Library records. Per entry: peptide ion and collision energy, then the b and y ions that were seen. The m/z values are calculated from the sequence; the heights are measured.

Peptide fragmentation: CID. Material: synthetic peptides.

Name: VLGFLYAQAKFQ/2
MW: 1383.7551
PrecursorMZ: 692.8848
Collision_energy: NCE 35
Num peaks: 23
213.160 4 b2
270.181 6 b3
294.145 43 y2
417.250 17 b4
422.240 37 y3
484.764 13 y8++
493.277 40 y4
530.334 30 b5
546.316 19 b10++
558.298 5 y9++
586.809 20 y10++
619.850 88 b11++
621.336 37 y5
643.351 9 y11++
764.434 23 b7
855.436 78 y7
892.493 30 b8
963.530 46 b9
968.520 34 y8
1091.625 79 b10
1115.588 4 y9
1172.610 21 y10
1238.693 100 b11

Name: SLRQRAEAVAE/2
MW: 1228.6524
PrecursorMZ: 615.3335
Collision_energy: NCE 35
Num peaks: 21
201.123 6 b2
219.098 14 y2
318.166 3 y3
321.196 16 b5++
357.224 23 b3
389.203 1 y4
421.236 99 b7++
456.754 43 b8++
485.283 9 b4
506.288 84 b9++
515.275 21 y9++
518.246 3 y5
541.807 100 b10++
571.817 6 y10++
589.283 5 y6
641.384 9 b5
712.421 3 b6
745.384 9 y7
873.442 21 y8
912.501 3 b8
1011.569 1 b9

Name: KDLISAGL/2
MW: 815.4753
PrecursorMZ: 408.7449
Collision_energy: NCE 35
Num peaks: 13
132.102 10 y1
189.123 30 y2
244.129 4 b2
260.160 12 y3
343.198 7 b7++
347.193 83 y4
357.213 13 b3
460.277 15 y5
470.297 100 b4
557.329 19 b5
573.361 3 y6
628.366 45 b6
685.388 49 b7

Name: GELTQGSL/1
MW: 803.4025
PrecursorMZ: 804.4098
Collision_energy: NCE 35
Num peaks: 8
300.155 6 b3
401.203 12 b4
404.214 29 y4
505.262 41 y5
529.262 44 b5
586.283 25 b6
618.346 31 y6
673.315 100 b7

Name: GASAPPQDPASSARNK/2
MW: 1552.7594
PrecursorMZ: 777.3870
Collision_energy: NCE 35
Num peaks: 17
575.326 2 y5
585.797 2 y11++
609.299 1 b7
634.323 100 y12++
662.358 4 y6
669.842 9 y13++
704.334 2 b15++
713.358 9 y14++
724.326 29 b8
748.876 2 y15++
830.448 78 y8
892.416 1 b10
945.475 4 y9
1073.533 1 y10
1170.586 9 y11
1267.639 15 y12
1293.618 1 b14

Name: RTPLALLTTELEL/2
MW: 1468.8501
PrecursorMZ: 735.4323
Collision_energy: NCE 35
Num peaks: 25
261.145 2 y2
355.209 1 b3
374.229 2 y3
433.777 2 b8++
468.293 3 b4
484.300 2 b9++
503.271 2 y4
539.330 17 b5
548.822 15 b10++
604.319 31 y5
605.364 34 b11++
652.414 24 b6
669.885 100 b12++
705.367 14 y6
765.498 21 b7
818.451 12 y7
866.546 11 b8
931.535 5 y8
967.594 5 b9
1002.572 2 y9
1096.636 14 b10
1115.656 1 y10
1209.720 17 b11
1212.709 2 y11
1338.763 2 b12

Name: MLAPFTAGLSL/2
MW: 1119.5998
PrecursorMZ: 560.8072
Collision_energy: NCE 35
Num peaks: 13
219.134 17 y2
245.132 14 b2
316.169 43 b3
332.218 2 y3
389.239 10 y4
413.222 4 b4
460.277 12 y5
661.338 12 b6
732.375 10 b7
805.445 100 y8
876.483 6 y9
902.480 33 b9
989.567 9 y10

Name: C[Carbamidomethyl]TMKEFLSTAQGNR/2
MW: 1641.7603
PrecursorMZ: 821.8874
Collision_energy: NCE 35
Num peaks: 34
262.086 5 b2
346.183 11 y3
393.126 11 b3
423.725 1 y8++
455.712 1 b7++
474.242 14 y4
499.228 2 b8++
521.221 8 b4
545.279 24 y5
549.752 2 b9++
561.781 3 y10++
585.270 6 b10++
625.828 19 y11++
646.327 23 y6
649.299 7 b11++
650.264 17 b5
677.810 3 b12++
691.348 28 y12++
733.359 86 y7
734.832 17 b13++
741.872 7 y13++
797.332 23 b6
846.443 50 y8
910.416 27 b7
993.511 90 y9
997.448 8 b8
1098.496 9 b9
1122.554 100 y10
1169.533 7 b10
1250.649 21 y11
1297.592 9 b11
1354.613 2 b12
1381.689 11 y12
1468.656 4 b13

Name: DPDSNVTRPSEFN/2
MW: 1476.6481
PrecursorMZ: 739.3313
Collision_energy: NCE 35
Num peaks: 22
280.129 5 y2
328.114 3 b3
415.146 3 b4
496.204 1 y4
529.189 5 b5
575.778 2 y10++
593.257 91 y5
599.770 11 b11++
628.257 25 b6
673.305 34 b12++
681.818 5 y12++
729.305 1 b7
749.358 21 y6
850.405 43 y7
885.406 100 b8
949.474 11 y8
1063.517 8 y9
1069.491 4 b10
1150.549 6 y10
1198.533 19 b11
1265.576 2 y11
1345.602 6 b12

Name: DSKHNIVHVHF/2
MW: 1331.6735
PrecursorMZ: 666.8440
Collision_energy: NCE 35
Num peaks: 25
303.145 36 y2
331.161 3 b3
348.177 1 b6++
376.216 1 y6++
397.711 11 b7++
402.214 11 y3
433.238 2 y7++
466.241 10 b8++
468.220 3 b4
501.767 64 y8++
515.775 5 b9++
539.273 30 y4
565.815 10 y9++
582.263 8 b5
584.305 100 b10++
609.331 83 y10++
638.341 39 y5
695.347 16 b6
751.425 11 y6
794.416 28 b7
865.468 26 y7
931.474 20 b8
1002.527 44 y8
1030.543 51 b9
1167.602 1 b10